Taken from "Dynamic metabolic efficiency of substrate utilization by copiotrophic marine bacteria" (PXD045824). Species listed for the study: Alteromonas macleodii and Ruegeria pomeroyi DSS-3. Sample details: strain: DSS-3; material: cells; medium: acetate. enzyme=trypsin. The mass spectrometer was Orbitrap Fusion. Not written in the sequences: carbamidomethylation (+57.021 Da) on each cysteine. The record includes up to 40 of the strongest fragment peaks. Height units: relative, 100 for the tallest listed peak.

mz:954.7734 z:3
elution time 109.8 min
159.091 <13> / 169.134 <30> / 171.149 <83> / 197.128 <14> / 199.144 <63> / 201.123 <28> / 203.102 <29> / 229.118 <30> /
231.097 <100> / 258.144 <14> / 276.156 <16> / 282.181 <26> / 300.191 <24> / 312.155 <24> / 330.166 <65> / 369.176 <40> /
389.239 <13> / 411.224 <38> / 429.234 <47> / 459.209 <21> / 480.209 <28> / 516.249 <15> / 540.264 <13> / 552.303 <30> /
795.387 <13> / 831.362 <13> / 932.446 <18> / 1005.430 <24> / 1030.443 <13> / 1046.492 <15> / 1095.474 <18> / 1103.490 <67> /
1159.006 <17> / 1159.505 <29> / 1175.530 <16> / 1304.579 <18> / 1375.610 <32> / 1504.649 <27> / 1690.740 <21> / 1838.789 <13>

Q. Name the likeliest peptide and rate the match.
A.
- VVTEVEPVGDFWEAEENHQDYLEK: 0.99

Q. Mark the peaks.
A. 159.09 -> Imm-W, 169.13 -> internal PV-CO, 171.15 -> a2, 197.13 -> internal PV, 199.14 -> b2, 201.12 -> internal VT, 203.10 -> internal TE-CO, 229.12 -> internal EV, 231.10 -> internal TE, 258.14 -> y2-H2O, 276.16 -> y2, 282.18 -> b3-H2O, 300.19 -> b3, 312.16 -> internal VTE-H2O, 330.17 -> internal VTE, 369.18 -> internal PVGD, 389.24 -> y3, 411.22 -> b4-H2O, 429.23 -> b4, 459.21 -> internal TEVE, 516.25 -> internal PVGDF, 552.30 -> y4, 795.39 -> y6, 932.45 -> y7, 1005.43 -> y16(2+), 1046.49 -> y8, 1103.49 -> y18(2+), 1159.01 -> y19-H2O(2+), 1159.51 -> y19-NH3(2+), 1175.53 -> y9, 1304.58 -> y10, 1375.61 -> y11, 1504.65 -> y12, 1690.74 -> y13

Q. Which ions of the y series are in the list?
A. y2, y3, y4, y6, y7, y8, y9, y10, y11, y12, y13, y16 and y18.

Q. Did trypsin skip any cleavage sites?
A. No, none.